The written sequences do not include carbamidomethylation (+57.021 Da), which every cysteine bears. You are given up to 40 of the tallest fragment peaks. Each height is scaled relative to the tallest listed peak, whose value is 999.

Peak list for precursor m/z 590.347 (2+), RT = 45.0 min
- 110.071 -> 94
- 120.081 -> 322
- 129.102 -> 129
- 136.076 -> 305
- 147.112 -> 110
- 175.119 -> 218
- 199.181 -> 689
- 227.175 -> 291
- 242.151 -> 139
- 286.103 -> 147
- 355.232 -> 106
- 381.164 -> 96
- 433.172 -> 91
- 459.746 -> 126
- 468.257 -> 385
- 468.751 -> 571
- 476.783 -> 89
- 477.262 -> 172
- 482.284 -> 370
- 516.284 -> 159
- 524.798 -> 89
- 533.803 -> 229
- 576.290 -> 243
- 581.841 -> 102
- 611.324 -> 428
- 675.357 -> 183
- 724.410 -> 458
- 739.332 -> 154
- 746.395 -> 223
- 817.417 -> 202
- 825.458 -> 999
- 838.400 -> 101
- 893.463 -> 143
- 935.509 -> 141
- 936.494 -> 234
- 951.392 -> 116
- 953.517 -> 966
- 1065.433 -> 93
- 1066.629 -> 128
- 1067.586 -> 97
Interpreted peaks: 825.458 is y7 | 953.517 is y8 | 199.181 is a2 | 468.751 is y8-NH3(2+) | 724.410 is y6 | 611.324 is y5 | 468.257 is y8-H2O(2+) | 482.284 is y4 | 227.175 is b2 | 936.494 is y8-NH3 | 533.803 is y9(2+) | 175.119 is y1 | 477.262 is y8(2+) | 935.509 is y8-H2O | 242.151 is int(LQ) | 355.232 is b3 | 110.071 is imm. H | 524.798 is y9-H2O(2+)
Hits:
1) ILQTLEGHLR [firm]
Modified residues: none
Share of listed intensity explained: 66%
Bond coverage: 7 of 9
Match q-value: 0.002
Organism: Scophthalmus maximus

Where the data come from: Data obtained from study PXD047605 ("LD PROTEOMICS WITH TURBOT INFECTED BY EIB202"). Organism(s): Scophthalmus maximus. Proteolysis was carried out with trypsin. These are HCD spectra acquired on Q Exactive HF.